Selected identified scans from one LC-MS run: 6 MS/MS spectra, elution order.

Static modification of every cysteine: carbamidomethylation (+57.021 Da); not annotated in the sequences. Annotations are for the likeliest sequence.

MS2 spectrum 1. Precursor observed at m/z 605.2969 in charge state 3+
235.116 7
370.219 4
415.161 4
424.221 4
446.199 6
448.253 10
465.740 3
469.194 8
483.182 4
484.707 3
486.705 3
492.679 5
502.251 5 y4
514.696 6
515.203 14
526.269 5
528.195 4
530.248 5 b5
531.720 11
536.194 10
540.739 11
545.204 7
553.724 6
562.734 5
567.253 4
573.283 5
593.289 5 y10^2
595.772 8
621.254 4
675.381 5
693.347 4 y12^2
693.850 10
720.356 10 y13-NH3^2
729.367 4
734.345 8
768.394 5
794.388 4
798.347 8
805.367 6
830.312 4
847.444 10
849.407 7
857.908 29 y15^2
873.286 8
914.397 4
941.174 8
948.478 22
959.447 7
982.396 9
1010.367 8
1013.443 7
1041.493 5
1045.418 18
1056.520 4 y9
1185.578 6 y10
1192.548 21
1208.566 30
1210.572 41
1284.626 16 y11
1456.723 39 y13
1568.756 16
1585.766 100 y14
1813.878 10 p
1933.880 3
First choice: VEEATVEEPAKEEEPK
Assignment confidence: very high, 99%
Formula: C77H124N18O32
Bonds covered: 8 of 15

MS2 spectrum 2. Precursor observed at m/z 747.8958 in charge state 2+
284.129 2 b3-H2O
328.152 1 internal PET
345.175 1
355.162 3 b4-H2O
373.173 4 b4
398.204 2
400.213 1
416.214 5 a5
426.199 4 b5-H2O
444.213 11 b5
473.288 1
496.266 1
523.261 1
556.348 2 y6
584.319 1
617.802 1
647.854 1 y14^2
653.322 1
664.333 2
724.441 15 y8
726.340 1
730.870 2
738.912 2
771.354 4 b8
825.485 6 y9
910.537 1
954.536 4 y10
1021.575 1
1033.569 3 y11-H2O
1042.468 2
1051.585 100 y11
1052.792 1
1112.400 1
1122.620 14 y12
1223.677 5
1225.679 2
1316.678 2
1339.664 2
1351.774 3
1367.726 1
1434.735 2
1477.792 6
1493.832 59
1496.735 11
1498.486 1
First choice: AETAAPETPAPAAAVK
Assignment confidence: high, 90%
Formula: C65H107N17O23
Bonds covered: 7 of 15

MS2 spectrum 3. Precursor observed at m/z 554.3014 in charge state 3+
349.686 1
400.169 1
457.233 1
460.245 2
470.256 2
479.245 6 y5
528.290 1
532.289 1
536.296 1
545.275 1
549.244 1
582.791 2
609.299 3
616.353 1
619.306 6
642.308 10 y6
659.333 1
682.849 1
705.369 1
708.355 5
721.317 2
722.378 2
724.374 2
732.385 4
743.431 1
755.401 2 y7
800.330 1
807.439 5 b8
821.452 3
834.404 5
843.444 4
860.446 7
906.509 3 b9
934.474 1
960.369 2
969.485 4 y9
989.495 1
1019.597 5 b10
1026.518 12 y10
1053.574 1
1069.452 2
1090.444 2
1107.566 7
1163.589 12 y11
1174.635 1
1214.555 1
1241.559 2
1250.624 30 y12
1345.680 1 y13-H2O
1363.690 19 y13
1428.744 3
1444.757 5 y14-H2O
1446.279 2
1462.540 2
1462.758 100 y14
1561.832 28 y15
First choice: VVVLSHGDVLYSSGTK
Assignment confidence: very high, 99%
Formula: C74H121N19O24
Bonds covered: 11 of 15

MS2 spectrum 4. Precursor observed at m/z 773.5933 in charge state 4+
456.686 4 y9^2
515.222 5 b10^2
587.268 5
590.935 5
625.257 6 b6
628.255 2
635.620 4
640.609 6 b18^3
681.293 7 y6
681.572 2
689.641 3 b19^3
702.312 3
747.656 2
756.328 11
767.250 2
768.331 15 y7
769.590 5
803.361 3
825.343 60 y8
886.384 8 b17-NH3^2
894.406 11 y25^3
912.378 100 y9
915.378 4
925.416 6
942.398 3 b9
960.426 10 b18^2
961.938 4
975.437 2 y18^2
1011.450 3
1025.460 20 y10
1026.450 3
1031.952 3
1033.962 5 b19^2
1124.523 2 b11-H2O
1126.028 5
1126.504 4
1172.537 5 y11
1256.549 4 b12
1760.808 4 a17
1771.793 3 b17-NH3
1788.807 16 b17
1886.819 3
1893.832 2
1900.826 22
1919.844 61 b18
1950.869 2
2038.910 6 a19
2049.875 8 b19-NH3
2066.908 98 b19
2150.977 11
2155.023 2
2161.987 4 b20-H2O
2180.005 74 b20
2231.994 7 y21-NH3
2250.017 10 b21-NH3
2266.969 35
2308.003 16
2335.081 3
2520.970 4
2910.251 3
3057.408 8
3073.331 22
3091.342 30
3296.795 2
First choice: EHSGDVMSVSINPHNPSMFISGSCDSTAK
Assignment confidence: high, 90%
Formula: C127H199N37O47S3
Bonds covered: 13 of 28

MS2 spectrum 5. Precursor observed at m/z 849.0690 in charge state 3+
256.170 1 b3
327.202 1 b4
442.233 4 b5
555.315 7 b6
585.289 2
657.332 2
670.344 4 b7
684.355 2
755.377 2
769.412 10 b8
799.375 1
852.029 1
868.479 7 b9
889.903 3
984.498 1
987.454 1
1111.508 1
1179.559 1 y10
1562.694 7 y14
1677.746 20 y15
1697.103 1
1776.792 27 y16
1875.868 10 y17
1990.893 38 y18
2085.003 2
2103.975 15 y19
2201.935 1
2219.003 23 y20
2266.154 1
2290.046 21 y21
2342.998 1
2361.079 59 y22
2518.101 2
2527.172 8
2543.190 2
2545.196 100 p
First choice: AIAADIDVVDGPNDEGEMFERPGK
Assignment confidence: high, 90%
Formula: C108H169N29O40S
Bonds covered: 10 of 23

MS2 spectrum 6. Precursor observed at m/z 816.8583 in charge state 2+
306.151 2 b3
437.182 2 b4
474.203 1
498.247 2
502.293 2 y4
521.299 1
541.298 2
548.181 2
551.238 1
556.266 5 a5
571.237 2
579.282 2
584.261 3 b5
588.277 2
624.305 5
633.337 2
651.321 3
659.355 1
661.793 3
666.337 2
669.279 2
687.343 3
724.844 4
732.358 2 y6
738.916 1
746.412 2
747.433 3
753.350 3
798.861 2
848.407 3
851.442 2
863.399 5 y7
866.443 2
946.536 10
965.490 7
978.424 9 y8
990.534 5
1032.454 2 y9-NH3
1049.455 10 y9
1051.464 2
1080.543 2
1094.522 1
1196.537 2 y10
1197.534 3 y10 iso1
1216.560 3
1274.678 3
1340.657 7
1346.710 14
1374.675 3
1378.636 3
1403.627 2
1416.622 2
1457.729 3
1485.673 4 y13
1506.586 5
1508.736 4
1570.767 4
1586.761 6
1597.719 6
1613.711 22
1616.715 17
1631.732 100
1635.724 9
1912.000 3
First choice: FASMFADMDDNLQK
Assignment confidence: high, 90%
Formula: C70H105N17O24S2
Bonds covered: 8 of 13

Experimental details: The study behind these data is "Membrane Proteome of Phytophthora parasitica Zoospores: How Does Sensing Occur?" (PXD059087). The biological material was derived from Phytophthora nicotianae. Conditions of this sample: material: zoospore flagella membrane fraction; time: zoospore stage; medium: V8 liquid medium, then 2% water agar for 7 days, zoospores released in water; extract: membrane-enriched (Mem-PER), SDS-PAGE gel band in-gel tryptic digest. The protein sample was treated with trypsin for digestion. Acquired on timsTOF Pro.